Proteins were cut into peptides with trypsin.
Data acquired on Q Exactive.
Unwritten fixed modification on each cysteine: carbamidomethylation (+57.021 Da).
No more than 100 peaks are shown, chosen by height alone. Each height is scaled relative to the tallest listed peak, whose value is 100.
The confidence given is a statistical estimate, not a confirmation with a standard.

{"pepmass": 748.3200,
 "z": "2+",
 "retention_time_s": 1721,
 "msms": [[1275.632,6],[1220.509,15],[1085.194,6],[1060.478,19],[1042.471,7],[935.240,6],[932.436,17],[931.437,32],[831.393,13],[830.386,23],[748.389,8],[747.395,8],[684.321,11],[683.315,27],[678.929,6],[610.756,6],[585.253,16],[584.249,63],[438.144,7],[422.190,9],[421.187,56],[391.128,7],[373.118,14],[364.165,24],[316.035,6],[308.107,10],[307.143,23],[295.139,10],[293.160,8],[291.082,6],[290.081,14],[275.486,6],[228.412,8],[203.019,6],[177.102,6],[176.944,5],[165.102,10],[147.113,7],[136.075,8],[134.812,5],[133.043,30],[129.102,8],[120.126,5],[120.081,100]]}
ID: AGFCETFVYGGCK (confident, 99%)
Elemental formula: C66H94N16O20S2
Explained intensity: 83%
Bond coverage: 10 of 12
Order taken from the database: A1-F3
Peak annotations: 147.113 y1; 307.143 y2; 364.165 y3; 421.187 y4; 584.249 y5; 683.315 y6; 830.386 y7; 931.437 y8; 1060.478 y9; 1220.509 y10; 610.756 y10^2; 129.102 y1-H2O; 1042.471 y9-H2O; 290.081 int. CE; 308.107 int. FC; 373.118 int. CET-H2O; 391.128 int. CET; 438.144 int. YGGC; 120.081 F immonium; 133.043 C(cam) immonium; 136.075 Y immonium; 291.082 int. CE isotope; 422.190 y4 isotope; 585.253 y5 isotope; 684.321 y6 isotope; 831.393 y7 isotope; 932.436 y8 isotope